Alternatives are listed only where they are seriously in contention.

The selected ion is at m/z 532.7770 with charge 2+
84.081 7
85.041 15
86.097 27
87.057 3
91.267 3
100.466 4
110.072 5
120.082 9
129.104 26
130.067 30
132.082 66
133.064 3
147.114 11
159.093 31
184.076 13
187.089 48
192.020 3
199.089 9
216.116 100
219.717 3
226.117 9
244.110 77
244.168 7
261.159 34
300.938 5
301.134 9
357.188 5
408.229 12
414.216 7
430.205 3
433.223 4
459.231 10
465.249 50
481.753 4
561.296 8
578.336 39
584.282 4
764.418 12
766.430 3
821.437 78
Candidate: GWGWLGFNK
P(correct): 0.99
PTMs: none | Elemental formula: C53H69N13O11 | Calculated monoisotopic mass: 1063.5240 Da | Precursor error: +14.5 ppm | Intensity explained: 67% | Backbone bonds with an ion: 7 of 8 | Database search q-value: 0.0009 | From protein: Superoxide dismutase [Mn], mitochondrial (SOD2, P04179) | Residues: 146-154 | Measured neutral mass: 1063.539 Da | Peptide ends: one end was not made by the enzyme
Peak annotations: a2 (216.12), y7 (821.44), b2 (244.11), y4 (465.25), y5 (578.34), y2 (261.16), Imm-W (159.09), Imm-L/I (86.10), y1-18 (129.10), y6 (764.42), y3 (408.23), y1 (147.11), b3 (301.13), Imm-F (120.08), internal-GWLG (414.22), Imm-K-17 (84.08), Imm-N (87.06)

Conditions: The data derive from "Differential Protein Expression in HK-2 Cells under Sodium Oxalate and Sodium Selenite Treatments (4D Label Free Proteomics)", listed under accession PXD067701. The sample comes from Homo sapiens. Sample details: strain: HK-2; material: cells; treatment: sodium oxalate. Peptides were produced with trypsin as the protease. Acquired on Q Exactive with HCD.